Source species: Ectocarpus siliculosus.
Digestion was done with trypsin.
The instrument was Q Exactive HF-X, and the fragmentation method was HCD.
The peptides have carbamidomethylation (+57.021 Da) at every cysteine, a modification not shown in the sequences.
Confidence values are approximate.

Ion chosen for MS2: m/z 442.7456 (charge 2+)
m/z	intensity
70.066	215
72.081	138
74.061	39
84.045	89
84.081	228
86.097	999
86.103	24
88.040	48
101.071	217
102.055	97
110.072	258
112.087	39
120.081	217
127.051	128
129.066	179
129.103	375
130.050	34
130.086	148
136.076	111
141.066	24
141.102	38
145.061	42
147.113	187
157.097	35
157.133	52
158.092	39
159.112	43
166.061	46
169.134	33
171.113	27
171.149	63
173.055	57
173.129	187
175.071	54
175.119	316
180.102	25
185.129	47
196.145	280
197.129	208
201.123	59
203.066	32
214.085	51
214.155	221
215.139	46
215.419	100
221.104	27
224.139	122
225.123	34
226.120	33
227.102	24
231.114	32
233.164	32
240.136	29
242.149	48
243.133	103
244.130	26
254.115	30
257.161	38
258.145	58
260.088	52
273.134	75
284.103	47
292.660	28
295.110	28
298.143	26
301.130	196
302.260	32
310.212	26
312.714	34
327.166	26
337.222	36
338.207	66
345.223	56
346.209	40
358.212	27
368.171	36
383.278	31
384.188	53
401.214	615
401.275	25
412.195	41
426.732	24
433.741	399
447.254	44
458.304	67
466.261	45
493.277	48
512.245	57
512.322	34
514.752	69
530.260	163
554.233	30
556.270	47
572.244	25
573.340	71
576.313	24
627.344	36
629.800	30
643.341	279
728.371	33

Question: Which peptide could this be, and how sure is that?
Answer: QLLEPER (98%)

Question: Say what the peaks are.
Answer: 70.066 Imm-P, 84.045 Imm-E-18, 86.097 Imm-L/I, 101.071 a1, 102.055 Imm-E, 112.087 Imm-R-17, 158.092 y1-17, 175.119 y1, 214.155 a2, 215.139 int. LE-28, 224.139 b2-18, 225.123 b2-17, 227.102 int. EP, 242.149 b2, 243.133 int. LE, 337.222 b3-18, 338.207 b3-17, 384.188 y3-17, 401.214 y3, 433.741 precursor-18^2+, 466.261 b4-18, 512.245 y4-18, 530.260 y4, 643.341 y5
Probably co-isolated: RILEDKDLAVR/3 at m/z 443.26, with 345.223 y3, 383.278 b3, 512.322 b4, 573.340 y5, 627.344 b5